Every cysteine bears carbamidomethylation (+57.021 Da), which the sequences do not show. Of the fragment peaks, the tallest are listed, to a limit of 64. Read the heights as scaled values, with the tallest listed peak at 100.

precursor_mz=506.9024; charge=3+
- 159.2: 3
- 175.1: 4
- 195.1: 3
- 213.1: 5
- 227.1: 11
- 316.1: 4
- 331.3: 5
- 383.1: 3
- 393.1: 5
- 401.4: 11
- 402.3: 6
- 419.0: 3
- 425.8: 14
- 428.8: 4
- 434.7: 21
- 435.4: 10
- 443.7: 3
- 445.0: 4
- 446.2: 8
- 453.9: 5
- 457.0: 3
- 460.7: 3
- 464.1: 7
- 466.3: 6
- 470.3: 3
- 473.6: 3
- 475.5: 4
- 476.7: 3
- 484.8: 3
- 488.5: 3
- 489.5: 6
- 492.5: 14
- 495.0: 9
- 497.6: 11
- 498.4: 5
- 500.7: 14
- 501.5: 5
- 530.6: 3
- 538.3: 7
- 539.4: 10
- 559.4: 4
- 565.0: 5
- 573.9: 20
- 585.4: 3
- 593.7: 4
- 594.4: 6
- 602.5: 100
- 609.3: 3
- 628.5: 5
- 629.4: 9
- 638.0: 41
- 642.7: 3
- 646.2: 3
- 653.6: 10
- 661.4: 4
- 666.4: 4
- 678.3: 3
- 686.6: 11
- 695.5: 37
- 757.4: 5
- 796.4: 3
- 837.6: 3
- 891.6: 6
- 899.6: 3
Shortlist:
* [+42.0106]-SDAGYDHATVERR	99%
Modified residues: acetylation on the N-terminus | Formula: C62H95N21O24 | Error: -0.3 ppm | Intensity explained: 52% | Bond coverage: 9 of 12 | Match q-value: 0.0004 | Precursor neutral mass: 1517.685 Da
Fragment ions: {"y_1": 175.1, "y_2": 331.3, "y_4": 559.4, "y_7^2": 434.7, "y_8^2": 492.5, "y_9^2": 573.9, "y_10^2": 602.5, "y_11^2": 638.0, "y_12^2": 695.5, "b_3": 316.1, "y_12-H2O^2": 686.6, "b_2-H2O": 227.1, "y_11^3 or y_7-H2O^2": 425.8}

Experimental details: Recorded for this sample: run type: fraction series; organism: Candidatus Nanohaloarchaeum antarcticus with Halorubrum lacusprofundi (enrichment co-culture); material: cells (whole cell protein extract); extract: SDS-PAGE gel slice, in-gel trypsin digest; fraction: gel slice 95-175 kDa. Proteins were digested with trypsin. Mass spectrometer used: Orbitrap Fusion Lumos. Fragments were measured at unit resolution, so match them within 0.5 m/z.